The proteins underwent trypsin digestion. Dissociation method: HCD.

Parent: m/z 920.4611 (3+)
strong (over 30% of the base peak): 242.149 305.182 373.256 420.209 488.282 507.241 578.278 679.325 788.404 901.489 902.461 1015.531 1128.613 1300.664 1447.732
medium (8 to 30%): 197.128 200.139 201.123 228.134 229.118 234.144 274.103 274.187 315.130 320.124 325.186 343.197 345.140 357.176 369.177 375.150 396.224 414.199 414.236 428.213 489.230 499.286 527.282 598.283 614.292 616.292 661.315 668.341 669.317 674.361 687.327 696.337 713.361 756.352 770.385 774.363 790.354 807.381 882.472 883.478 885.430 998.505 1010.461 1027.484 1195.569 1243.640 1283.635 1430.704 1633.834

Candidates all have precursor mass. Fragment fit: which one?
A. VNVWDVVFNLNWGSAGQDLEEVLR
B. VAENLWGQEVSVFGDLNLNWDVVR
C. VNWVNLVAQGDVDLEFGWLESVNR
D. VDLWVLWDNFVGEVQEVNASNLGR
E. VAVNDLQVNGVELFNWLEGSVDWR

The peptide is VAENLWGQEVSVFGDLNLNWDVVR (B). b and y ions matched to peaks: 3 for A, 17 for B, 0 for C, 0 for D and 0 for E.

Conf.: very high
Marked peaks: 200.139 [int NL-28] | 201.123 [int EV-28] | 228.134 [int NL] | 229.118 [int EV] | 274.187 [y2] | 315.130 [int AEN] | 320.124 [int FGD] | 357.176 [int ENL] | 373.256 [y3] | 414.199 [b4] | 428.213 [int AENL] | 488.282 [y4] | 499.286 [a5] | 527.282 [b5] | 674.361 [y5] | 696.337 [b6-17] | 713.361 [b6] | 770.385 [b7] | 788.404 [y6] | 883.478 [y7-18] | 901.489 [y7] | 998.505 [y8-17] | 1010.461 [b9-17] | 1015.531 [y8] | 1027.484 [b9] | 1128.613 [y9] | 1195.569 [b11-18] | 1243.640 [y10] | 1283.635 [y11-17] | 1300.664 [y11] | 1430.704 [y12-17] | 1447.732 [y12] | 1633.834 [y14]